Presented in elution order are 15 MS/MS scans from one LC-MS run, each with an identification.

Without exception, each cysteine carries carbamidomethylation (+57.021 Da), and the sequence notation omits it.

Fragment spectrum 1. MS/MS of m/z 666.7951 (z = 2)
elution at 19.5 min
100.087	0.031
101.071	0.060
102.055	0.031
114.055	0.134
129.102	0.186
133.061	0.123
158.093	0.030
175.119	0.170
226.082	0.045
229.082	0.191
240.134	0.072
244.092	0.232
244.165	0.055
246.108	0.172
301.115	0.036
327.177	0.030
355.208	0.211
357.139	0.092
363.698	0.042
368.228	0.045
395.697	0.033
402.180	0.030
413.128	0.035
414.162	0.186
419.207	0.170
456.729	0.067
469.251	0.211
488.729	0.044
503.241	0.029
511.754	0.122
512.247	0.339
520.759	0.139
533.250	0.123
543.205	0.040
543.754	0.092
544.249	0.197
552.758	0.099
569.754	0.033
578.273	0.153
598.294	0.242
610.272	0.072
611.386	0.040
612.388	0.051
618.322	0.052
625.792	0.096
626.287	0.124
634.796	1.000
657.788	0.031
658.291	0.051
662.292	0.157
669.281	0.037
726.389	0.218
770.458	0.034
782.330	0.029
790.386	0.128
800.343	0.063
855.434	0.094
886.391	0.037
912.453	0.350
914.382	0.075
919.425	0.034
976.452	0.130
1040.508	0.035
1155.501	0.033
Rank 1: (+42.01)-ADQGEKENPM(+15.99)R, 0.99
Species: Homo sapiens
Fragment annotation:
175.119  y1
419.207  y3
533.250  y4
662.292  y5
790.386  y6
395.697  y6^2+
919.425  y7
976.452  y8
488.729  y8^2+
552.758  y9^2+
610.272  y10^2+
114.055  b1
229.082  b2
357.139  b3
414.162  b4
543.205  b5
800.343  b7
914.382  b8
158.093  y1-17
355.208  y3-64
402.180  y3-17
469.251  y4-64
598.294  y5-64
726.389  y6-64
363.698  y6-64^2+
855.434  y7-64
912.453  y8-64
456.729  y8-64^2+
1040.508  y9-64
520.759  y9-64^2+
543.754  y9-18^2+
544.249  y9-17^2+
578.273  y10-64^2+
782.330  b7-18
886.391  a8
634.796  p-64^2+
657.788  p-18^2+
301.115  internal DQG
101.071  imm Q
102.055  imm E

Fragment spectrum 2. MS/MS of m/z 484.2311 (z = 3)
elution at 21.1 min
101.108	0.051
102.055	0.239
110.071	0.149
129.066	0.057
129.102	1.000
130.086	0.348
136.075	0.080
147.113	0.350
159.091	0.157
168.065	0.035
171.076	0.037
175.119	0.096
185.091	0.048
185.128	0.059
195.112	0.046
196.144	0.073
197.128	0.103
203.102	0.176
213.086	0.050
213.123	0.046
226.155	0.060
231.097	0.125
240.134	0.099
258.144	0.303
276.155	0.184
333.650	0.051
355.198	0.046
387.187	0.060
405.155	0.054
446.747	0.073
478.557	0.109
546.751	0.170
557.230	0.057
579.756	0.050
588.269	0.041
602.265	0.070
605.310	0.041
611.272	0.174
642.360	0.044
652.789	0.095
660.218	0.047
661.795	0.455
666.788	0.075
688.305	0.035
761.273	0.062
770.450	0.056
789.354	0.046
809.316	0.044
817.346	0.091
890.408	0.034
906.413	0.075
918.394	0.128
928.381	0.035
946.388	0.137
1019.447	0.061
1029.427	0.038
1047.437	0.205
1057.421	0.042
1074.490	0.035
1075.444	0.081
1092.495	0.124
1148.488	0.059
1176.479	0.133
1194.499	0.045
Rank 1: KTEWSREEEEK, 0.99
Species: Homo sapiens
Fragment annotation:
147.113  y1
276.155  y2
203.102  y3^2+
906.413  y7
1092.495  y8
546.751  y8^2+
611.272  y9^2+
661.795  y10^2+
588.269  b9^2+
652.789  b10^2+
129.102  y1-18
130.086  y1-17
258.144  y2-18
387.187  y3-18
1074.490  y8-18
602.265  y9-18^2+
213.123  b2-17
579.756  b9-17^2+
101.108  a1
478.557  p-17^3+
213.086  internal TE-18
231.097  internal TE
102.055  imm E
159.091  imm W

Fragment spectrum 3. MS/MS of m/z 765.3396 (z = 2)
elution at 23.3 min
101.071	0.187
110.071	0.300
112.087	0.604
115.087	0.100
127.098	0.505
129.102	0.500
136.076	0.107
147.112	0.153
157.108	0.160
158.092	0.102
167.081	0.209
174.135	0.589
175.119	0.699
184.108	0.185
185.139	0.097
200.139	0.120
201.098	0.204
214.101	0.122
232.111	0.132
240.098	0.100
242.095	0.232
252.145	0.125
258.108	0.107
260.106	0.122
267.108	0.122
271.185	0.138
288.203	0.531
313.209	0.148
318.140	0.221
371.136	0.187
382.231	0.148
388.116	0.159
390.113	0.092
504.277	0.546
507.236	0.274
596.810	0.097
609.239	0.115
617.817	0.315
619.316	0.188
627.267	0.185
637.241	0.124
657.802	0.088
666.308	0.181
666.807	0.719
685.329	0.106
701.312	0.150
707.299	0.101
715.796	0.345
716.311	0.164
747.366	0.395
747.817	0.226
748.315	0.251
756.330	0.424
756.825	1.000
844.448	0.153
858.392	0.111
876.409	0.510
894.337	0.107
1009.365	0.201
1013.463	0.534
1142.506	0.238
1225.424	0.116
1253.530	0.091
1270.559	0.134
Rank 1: QMQEHEQDSELR, 0.99
Species: Homo sapiens
Fragment annotation:
175.119  y1
288.203  y2
504.277  y4
747.366  y6
876.409  y7
1013.463  y8
507.236  y8^2+
1142.506  y9
1270.559  y10
701.312  y11^2+
260.106  b2
157.108  y1-18
158.092  y1-17
858.392  y7-18
1253.530  y10-17
627.267  y10-17^2+
242.095  b2-18
371.136  b3-17
637.241  b5-17
894.337  b7-17
1009.365  b8-17
101.071  a1
232.111  a2
756.330  p-18^2+
756.825  p-17^2+
240.098  internal QE-18
258.108  internal QE
267.108  internal EH
110.071  imm H
112.087  imm R-17

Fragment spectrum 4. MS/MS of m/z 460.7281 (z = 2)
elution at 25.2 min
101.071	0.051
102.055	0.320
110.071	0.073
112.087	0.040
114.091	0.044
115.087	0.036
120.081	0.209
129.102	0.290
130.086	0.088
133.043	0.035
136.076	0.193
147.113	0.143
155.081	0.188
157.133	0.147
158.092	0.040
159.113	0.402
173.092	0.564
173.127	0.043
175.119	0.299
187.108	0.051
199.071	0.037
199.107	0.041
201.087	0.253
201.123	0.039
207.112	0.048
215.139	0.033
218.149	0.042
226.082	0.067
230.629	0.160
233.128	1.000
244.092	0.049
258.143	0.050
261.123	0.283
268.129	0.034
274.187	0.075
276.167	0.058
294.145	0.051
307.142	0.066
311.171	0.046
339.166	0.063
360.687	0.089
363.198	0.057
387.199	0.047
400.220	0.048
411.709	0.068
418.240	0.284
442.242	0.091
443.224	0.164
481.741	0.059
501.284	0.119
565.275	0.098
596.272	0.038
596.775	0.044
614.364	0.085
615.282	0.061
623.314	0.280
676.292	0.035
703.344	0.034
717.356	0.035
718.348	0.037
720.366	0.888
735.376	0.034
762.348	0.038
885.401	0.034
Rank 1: AEPYPTSR, 0.99
Fragment annotation:
175.119  y1
363.198  y3
230.629  y4^2+
623.314  y5
720.366  y6
360.687  y6^2+
201.087  b2
158.092  y1-17
442.242  y4-18
443.224  y4-17
703.344  y6-17
173.092  a2
102.055  imm E
112.087  imm R-17
136.076  imm Y

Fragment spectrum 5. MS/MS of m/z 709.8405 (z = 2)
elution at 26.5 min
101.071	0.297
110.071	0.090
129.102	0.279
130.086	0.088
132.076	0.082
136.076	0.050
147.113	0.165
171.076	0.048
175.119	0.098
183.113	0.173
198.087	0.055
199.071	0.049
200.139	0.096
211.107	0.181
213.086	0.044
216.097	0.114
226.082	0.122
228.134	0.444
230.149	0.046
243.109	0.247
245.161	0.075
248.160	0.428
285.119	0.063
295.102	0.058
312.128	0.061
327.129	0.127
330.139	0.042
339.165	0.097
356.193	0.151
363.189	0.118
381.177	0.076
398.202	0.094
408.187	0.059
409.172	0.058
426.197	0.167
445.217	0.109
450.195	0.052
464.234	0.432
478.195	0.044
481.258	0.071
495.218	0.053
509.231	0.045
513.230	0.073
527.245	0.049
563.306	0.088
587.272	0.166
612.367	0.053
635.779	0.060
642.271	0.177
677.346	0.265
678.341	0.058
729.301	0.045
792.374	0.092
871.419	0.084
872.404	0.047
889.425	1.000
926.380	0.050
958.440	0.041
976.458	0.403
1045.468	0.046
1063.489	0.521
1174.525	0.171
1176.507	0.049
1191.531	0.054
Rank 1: LNQSSPDNVTDTK, 0.99
Species: Homo sapiens
Fragment annotation:
147.113  y1
248.160  y2
363.189  y3
464.234  y4
563.306  y5
677.346  y6
792.374  y7
889.425  y8
445.217  y8^2+
976.458  y9
1063.489  y10
228.134  b2
356.193  b3
129.102  y1-18
130.086  y1-17
230.149  y2-18
871.419  y8-18
872.404  y8-17
958.440  y9-18
1174.525  y11-17
587.272  y11-18^2+
211.107  b2-17
339.165  b3-17
426.197  b4-17
513.230  b5-17
200.139  a2
198.087  internal QS-18
213.086  internal PD
216.097  internal QS
243.109  internal NQ
312.128  internal NQS-18
327.129  internal PDN
330.139  internal NQS
527.245  internal PDNVT
642.271  internal PDNVTD
101.071  imm Q

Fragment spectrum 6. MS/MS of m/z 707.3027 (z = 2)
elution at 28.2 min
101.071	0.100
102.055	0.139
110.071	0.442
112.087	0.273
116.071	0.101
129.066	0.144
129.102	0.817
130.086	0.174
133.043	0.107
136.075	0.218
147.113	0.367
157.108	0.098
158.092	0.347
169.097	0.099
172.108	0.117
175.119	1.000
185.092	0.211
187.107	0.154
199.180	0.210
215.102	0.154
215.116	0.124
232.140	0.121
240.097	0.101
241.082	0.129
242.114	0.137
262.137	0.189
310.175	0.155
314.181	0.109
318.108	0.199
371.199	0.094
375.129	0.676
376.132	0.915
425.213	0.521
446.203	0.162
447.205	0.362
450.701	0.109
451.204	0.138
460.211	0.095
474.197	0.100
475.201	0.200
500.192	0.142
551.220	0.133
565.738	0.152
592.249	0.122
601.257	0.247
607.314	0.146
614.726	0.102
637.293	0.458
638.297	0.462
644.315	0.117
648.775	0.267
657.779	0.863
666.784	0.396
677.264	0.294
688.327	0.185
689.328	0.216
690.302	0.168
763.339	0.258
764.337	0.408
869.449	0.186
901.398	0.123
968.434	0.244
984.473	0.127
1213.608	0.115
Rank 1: VDACSDQDNVYK, 0.90
Species: Homo sapiens
Fragment annotation:
147.113  y1
310.175  y2
968.434  y8
215.102  b2
129.102  y1-18
130.086  y1-17
187.107  a2
101.071  imm Q
133.043  imm C(cam)
136.075  imm Y

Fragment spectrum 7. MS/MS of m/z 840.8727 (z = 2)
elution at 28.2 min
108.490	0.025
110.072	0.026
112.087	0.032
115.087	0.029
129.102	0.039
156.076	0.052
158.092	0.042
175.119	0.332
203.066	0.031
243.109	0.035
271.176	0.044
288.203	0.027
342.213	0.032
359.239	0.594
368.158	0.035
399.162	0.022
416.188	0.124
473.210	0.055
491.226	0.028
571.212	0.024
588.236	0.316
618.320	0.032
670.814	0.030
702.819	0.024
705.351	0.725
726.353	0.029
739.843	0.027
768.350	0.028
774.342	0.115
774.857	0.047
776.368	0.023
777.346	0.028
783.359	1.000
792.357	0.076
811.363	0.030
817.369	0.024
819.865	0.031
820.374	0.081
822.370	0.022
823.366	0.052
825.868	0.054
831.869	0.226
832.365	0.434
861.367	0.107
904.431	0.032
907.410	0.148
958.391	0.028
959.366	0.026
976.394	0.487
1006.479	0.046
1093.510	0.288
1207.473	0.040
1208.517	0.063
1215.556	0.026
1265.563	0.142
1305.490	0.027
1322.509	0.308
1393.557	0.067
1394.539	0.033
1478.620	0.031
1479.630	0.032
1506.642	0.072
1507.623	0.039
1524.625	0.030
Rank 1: DSGRGDSVSDSGSDALR, 0.99
Species: Homo sapiens
Fragment annotation:
175.119  y1
288.203  y2
359.239  y3
618.320  y6
705.351  y7
820.374  y8
907.410  y9
1006.479  y10
1093.510  y11
1265.563  y13
739.843  y15^2+
783.359  y16^2+
203.066  b2
416.188  b4
473.210  b5
588.236  b6
774.342  b8
861.367  b9
976.394  b10
1207.473  b13
1322.509  b14
158.092  y1-17
271.176  y2-17
342.213  y3-17
702.819  y14-17^2+
399.162  b4-17
571.212  b6-17
958.391  b10-18
959.366  b10-17
1305.490  b14-17
831.869  p-18^2+
832.365  p-17^2+
112.087  imm R-17

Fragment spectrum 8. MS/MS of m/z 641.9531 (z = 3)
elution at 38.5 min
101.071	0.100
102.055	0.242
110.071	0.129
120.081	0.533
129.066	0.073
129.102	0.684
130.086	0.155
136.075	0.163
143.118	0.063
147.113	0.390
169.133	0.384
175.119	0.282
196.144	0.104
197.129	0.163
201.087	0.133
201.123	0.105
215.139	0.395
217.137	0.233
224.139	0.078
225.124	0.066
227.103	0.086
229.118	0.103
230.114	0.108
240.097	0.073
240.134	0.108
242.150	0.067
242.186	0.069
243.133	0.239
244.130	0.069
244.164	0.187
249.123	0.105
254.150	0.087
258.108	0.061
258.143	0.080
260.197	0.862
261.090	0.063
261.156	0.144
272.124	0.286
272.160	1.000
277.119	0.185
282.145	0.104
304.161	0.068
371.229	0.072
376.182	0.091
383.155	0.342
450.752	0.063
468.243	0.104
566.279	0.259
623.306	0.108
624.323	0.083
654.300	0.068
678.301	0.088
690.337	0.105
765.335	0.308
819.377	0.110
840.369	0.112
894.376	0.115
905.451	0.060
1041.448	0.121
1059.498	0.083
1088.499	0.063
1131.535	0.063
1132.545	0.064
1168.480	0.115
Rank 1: LMEQDTCNLEEEERK, 0.90
Species: Homo sapiens
Fragment annotation:
147.113  y1
690.337  y5
819.377  y6
654.300  y10^2+
840.369  y13^2+
129.102  y1-18
130.086  y1-17
217.137  a2
101.071  imm Q
102.055  imm E

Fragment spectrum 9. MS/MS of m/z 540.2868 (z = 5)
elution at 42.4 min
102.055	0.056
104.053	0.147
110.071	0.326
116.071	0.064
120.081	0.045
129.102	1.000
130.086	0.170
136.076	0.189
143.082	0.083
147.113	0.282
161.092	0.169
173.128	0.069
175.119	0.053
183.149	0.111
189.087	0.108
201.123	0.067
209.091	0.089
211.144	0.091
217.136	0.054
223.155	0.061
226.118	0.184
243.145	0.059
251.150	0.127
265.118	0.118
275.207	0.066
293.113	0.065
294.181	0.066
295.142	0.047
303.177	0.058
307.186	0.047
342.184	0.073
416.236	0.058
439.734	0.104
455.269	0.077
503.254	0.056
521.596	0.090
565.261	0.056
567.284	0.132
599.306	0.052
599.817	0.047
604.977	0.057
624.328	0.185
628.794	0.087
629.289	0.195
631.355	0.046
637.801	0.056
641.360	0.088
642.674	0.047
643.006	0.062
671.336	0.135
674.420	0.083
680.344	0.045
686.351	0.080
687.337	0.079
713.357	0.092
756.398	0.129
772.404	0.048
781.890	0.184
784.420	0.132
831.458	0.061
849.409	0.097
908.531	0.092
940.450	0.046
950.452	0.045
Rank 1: TSNKPLMIIHHLDECPHSQALKK, 0.99
Species: Homo sapiens
Fragment annotation:
147.113  y1
275.207  y2
674.420  y6
908.531  y8
599.306  y10^2+
713.357  y12^2+
781.890  y13^2+
521.596  y13^3+
567.284  y14^3+
604.977  y15^3+
642.674  y16^3+
686.351  y17^3+
756.398  y19^3+
189.087  b2
641.360  b6
772.404  b7
129.102  y1-18
130.086  y1-17
161.092  a2
342.184  internal PLM
455.269  internal PLMI
102.055  imm E
104.053  imm M
110.071  imm H
643.006  y16^3+ M+1

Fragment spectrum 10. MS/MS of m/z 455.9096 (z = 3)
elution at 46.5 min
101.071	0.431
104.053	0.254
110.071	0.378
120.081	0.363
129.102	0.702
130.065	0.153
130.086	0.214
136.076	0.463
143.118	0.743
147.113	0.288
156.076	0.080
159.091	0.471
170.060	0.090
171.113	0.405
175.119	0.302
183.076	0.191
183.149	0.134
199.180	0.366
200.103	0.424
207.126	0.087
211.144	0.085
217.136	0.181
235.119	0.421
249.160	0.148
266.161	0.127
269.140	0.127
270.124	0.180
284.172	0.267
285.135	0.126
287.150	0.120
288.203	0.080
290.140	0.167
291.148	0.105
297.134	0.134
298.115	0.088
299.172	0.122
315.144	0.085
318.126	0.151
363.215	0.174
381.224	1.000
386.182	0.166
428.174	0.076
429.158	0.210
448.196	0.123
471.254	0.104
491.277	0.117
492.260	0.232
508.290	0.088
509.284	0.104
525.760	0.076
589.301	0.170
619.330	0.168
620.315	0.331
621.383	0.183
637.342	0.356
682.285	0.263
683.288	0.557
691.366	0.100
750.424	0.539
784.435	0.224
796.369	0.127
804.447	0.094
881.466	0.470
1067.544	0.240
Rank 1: VAQWMIQQPHK, 0.99
Species: Homo sapiens
Fragment annotation:
147.113  y1
284.172  y2
381.224  y3
509.284  y4
637.342  y5
750.424  y6
881.466  y7
1067.544  y8
171.113  b2
299.172  b3
129.102  y1-18
130.086  y1-17
266.161  y2-18
363.215  y3-18
492.260  y4-17
620.315  y5-17
525.760  y8-17^2+
143.118  a2
200.103  internal AQ
207.126  internal PH-28
235.119  internal PH
287.150  internal QW-28
315.144  internal QW
318.126  internal WM
386.182  internal AQW
101.071  imm Q
104.053  imm M
110.071  imm H
159.091  imm W

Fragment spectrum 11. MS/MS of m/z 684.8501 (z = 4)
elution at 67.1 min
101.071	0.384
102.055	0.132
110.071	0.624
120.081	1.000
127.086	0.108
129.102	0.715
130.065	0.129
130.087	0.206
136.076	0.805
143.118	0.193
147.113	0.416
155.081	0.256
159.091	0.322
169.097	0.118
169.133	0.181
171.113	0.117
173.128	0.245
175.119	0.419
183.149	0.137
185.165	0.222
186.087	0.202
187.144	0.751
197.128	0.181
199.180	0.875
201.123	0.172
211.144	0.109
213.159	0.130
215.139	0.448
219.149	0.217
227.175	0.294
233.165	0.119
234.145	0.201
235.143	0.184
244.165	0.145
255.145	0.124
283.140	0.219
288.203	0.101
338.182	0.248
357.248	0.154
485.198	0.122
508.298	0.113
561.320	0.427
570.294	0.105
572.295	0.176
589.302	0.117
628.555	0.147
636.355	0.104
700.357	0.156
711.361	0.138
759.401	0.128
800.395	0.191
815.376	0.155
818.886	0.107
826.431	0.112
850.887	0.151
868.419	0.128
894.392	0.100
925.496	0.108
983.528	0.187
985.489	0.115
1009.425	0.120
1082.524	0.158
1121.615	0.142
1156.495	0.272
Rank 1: LLPGQSDLLVAHNTWNNYQHM(+15.99)LR, 0.90
Species: Homo sapiens
Fragment annotation:
175.119  y1
288.203  y2
572.295  y4
700.357  y5
815.376  y12^2+
850.887  y13^2+
227.175  b2
711.361  b7
508.298  y4-64
636.355  y5-64
818.886  y13-64^2+
199.180  a2
283.140  internal PGQ
485.198  internal PGQSD
101.071  imm Q
110.071  imm H
136.076  imm Y
159.091  imm W

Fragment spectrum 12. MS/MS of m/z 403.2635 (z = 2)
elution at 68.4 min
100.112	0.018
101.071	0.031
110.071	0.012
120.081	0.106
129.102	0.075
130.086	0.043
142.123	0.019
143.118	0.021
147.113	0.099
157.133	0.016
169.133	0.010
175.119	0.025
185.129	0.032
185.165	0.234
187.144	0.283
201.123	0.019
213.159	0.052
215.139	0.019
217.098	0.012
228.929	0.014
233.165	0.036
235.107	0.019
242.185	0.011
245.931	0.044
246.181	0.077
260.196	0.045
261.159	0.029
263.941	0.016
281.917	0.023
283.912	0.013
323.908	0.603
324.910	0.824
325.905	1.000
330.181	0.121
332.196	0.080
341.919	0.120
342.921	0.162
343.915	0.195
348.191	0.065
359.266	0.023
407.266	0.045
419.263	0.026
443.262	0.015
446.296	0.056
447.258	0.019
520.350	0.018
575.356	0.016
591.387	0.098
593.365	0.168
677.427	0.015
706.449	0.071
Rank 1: VLFSLVK, 0.99
Species: Homo sapiens
Fragment annotation:
147.113  y1
246.181  y2
359.266  y3
446.296  y4
593.365  y5
706.449  y6
213.159  b2
447.258  b4
129.102  y1-18
130.086  y1-17
215.139  y4-17^2+
575.356  y5-18
185.165  a2
419.263  a4
120.081  imm F

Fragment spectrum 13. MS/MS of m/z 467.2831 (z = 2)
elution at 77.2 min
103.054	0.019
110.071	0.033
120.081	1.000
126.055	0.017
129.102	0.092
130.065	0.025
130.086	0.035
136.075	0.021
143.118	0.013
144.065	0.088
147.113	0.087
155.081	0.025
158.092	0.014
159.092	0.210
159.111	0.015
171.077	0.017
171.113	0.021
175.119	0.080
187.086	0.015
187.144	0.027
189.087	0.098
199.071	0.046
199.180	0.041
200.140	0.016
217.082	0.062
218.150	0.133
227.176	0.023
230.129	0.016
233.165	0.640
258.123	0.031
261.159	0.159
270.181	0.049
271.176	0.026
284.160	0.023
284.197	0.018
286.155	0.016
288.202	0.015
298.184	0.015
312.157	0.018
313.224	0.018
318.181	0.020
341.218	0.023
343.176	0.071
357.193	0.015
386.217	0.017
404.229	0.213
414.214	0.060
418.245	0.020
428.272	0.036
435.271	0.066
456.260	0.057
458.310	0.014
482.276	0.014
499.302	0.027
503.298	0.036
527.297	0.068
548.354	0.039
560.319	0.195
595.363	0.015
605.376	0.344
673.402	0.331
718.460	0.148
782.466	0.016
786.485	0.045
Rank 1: FLLGVWAK, 0.99
Species: Homo sapiens
Fragment annotation:
147.113  y1
218.150  y2
404.229  y3
503.298  y4
560.319  y5
673.402  y6
786.485  y7
261.159  b2
129.102  y1-18
130.086  y1-17
200.140  y2-18
386.217  y3-18
233.165  a2
143.118  internal LG-28
171.113  internal LG
199.180  internal LL-28
227.176  internal LL
230.129  internal WA-28
258.123  internal WA
270.181  internal LGV
284.197  internal LLG
286.155  internal VW
343.176  internal GVW
357.193  internal VWA
414.214  internal GVWA
456.260  internal LGVW
120.081  imm F
159.092  imm W

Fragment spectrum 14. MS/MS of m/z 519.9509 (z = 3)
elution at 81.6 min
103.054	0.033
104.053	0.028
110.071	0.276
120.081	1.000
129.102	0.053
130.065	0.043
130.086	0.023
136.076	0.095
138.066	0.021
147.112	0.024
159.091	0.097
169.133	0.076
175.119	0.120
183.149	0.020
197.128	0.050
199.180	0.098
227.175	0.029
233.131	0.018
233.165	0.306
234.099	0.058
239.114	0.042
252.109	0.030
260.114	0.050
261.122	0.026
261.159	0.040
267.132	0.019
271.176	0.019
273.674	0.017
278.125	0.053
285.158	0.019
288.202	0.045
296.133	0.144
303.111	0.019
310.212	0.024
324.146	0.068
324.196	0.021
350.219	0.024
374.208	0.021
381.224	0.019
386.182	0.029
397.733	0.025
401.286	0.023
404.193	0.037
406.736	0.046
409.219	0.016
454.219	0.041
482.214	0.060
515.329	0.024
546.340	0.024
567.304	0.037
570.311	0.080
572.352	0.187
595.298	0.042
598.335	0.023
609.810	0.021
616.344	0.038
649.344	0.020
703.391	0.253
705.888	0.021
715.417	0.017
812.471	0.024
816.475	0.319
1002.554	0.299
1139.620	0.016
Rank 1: FLGTHWLMGNILR, 0.99
Species: Homo sapiens
Fragment annotation:
175.119  y1
288.202  y2
401.286  y3
515.329  y4
572.352  y5
703.391  y6
816.475  y7
1002.554  y8
1139.620  y9
570.311  y9^2+
649.344  y11^2+
705.888  y12^2+
261.159  b2
271.176  y2-17
233.165  a2
199.180  internal IL-28
227.175  internal IL
239.114  internal TH
278.125  internal GTH-18
285.158  internal GNI
296.133  internal GTH
303.111  internal MGN
324.146  internal HW
409.219  internal LGTH
482.214  internal GTHW
104.053  imm M
110.071  imm H
120.081  imm F
159.091  imm W

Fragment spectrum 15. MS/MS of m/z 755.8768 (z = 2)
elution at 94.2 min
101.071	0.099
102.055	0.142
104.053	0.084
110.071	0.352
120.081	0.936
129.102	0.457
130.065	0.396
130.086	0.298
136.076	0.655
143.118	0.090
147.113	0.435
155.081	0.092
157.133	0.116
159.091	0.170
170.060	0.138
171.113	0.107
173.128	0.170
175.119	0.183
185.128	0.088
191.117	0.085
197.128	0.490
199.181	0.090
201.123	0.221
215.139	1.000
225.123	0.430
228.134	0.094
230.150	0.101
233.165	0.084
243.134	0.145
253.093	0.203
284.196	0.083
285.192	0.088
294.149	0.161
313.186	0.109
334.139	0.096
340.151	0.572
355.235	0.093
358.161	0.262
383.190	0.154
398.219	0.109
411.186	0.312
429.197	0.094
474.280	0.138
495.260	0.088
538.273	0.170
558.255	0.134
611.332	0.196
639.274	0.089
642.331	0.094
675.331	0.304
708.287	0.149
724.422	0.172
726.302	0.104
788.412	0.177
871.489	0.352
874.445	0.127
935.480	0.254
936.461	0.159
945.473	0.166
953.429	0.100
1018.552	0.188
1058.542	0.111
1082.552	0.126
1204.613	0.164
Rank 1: ELDAFFLHMLM(+15.99)K, 0.95; else ELDAFFLHM(+15.99)LMK, 0.05
Species: Homo sapiens
Fragment annotation (first sequence):
147.113  y1
294.149  y2
538.273  y4
675.331  y5
788.412  y6
935.480  y7
1082.552  y8
243.134  b2
358.161  b3
429.197  b4
129.102  y1-18
130.086  y1-17
230.150  y2-64
611.332  y5-64
724.422  y6-64
871.489  y7-64
1018.552  y8-64
1204.613  y10-64
225.123  b2-18
340.151  b3-18
411.186  b4-18
558.255  b5-18
102.055  a1
215.139  a2
334.139  internal DAF
398.219  internal FLH
104.053  imm M
110.071  imm H
120.081  imm F

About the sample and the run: The sample was obtained from Homo sapiens. Androgen-sensitive VCaP prostate cancer cells were stimulated with the synthetic androgen R1881 and treated with the AR antagonist darolutamide, and profiled by label-free proteomics at two time points. The study compares protein responses with transcript responses to androgen stimulation and AR inhibition. VCaP cells lysed in 5% SDS, trypsin digestion (S-trap), high-pH reverse phase fractionation into 6 fractions, 2 h nanoLC-MS/MS on Q Exactive Plus, label-free quantification with MaxQuant. Sample conditions: strain: VCaP; material: prostate cancer cell line. Proteins were subjected to digestion with trypsin. Spectra from Q Exactive Plus, fragmentation method HCD.